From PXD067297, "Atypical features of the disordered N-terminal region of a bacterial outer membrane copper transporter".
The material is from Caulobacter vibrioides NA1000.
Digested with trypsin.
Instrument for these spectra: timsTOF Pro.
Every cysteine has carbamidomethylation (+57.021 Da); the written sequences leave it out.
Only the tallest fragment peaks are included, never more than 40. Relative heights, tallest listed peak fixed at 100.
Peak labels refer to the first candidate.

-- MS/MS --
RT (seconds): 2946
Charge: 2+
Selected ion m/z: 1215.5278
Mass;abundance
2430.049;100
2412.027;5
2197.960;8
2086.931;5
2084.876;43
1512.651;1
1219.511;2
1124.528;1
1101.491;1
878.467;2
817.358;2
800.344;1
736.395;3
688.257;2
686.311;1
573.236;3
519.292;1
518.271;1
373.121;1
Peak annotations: 878.467 is y8, 1124.528 is y10, 1512.651 is y14, 2084.876 is y19, 2197.960 is y20, 817.358 is b7, 2430.049 is precursor, 373.121 is int(PCD), 573.236 is int(PCDVT), 688.257 is int(PCDVTD)
Suggested sequence: TMIPCDVTDDASMDAAFAEIEK, highly likely
Elemental formula: C101H160N24O39S3 | Theoretical neutral mass: 2429.0437 Da | Protein: Enoyl-[acyl-carrier-protein] reductase [NADH] (fabI, A0A0H3CEH0) | Position in protein: 68-89 | Stretches of unproven order: T1-M2, P4-V7, D9-S12, M13-D14, A15-K22